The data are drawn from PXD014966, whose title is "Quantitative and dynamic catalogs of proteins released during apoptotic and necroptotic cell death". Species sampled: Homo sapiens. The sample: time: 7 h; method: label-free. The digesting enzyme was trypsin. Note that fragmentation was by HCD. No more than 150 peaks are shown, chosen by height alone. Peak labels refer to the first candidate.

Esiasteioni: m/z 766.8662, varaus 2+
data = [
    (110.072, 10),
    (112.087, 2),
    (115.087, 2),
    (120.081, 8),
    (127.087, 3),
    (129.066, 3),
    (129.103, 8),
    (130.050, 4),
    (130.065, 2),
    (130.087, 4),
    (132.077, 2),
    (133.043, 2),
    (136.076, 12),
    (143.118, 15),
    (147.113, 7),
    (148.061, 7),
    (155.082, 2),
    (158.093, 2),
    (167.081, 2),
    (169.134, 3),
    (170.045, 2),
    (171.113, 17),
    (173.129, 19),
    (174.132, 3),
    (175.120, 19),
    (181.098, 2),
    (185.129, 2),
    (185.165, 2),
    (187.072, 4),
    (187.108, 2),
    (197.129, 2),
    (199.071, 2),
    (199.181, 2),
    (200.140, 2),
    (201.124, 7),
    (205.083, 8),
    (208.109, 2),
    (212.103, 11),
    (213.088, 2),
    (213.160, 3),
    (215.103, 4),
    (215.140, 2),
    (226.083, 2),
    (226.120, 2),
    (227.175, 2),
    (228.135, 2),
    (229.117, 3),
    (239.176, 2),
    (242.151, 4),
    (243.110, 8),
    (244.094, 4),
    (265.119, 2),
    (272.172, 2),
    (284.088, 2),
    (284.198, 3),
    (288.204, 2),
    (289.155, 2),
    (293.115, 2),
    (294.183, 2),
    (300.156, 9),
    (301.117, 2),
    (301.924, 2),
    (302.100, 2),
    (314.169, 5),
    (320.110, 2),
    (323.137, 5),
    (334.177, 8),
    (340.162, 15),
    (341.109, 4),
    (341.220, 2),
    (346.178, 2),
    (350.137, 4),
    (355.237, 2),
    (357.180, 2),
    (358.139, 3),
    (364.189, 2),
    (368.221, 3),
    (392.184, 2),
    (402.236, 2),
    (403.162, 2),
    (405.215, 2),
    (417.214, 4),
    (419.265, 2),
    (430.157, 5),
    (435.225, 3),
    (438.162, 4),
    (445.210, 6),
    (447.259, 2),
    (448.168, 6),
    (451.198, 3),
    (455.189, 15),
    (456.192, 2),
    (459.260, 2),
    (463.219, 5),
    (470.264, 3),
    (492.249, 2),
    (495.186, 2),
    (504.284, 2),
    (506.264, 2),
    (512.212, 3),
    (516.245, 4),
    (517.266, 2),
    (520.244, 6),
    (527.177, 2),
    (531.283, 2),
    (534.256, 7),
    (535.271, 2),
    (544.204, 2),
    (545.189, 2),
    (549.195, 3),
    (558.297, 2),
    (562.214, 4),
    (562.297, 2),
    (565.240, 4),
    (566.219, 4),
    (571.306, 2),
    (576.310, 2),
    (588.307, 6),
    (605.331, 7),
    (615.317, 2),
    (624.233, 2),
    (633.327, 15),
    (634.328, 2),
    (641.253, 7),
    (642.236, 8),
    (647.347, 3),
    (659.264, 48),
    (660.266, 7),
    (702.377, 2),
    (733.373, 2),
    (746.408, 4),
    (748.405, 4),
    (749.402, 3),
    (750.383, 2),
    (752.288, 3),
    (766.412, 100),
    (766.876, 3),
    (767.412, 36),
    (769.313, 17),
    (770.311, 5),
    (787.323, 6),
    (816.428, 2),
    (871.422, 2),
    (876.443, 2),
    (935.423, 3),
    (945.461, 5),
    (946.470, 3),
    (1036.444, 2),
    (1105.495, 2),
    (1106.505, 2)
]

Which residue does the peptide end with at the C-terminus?
Residue: glutamate (E).

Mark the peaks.
148.061 [y1] | 205.083 [y2] | 320.110 [y3] | 448.168 [y4] | 562.214 [y5] | 659.264 [y6] | 787.323 [y7] | 171.113 [b2] | 300.156 [b3] | 463.219 [b4] | 520.244 [b5] | 633.327 [b6] | 746.408 [b7] | 130.050 [y1-H2O] | 187.072 [y2-H2O] | 302.100 [y3-H2O] | 430.157 [y4-H2O] | 544.204 [y5-H2O] | 545.189 [y5-NH3] | 641.253 [y6-H2O] | 642.236 [y6-NH3] | 769.313 [y7-H2O] | 445.210 [b4-H2O] | 615.317 [b6-H2O] | 143.118 [a2] | 435.225 [a4] | 492.249 [a5] | 605.331 [a6] | 284.198 [int. GLI] | 301.117 [int. QDG] | 334.177 [int. YGL] | 340.162 [int. QPN] | 350.137 [int. EYG] | 355.237 [int. LIQ] | 358.139 [int. NQD] | 392.184 [int. VEY] | 447.259 [int. YGLI] | 455.189 [int. PNQD] | 512.212 [int. PNQDG] | 136.076 [immonium Y] | 456.192 [int. PNQD M+1] | 634.328 [b6 M+1] | 660.266 [y6 M+1] | 770.311 [y7-H2O M+1]

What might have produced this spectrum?
AVEYGLIQPNQDGE, probability 99%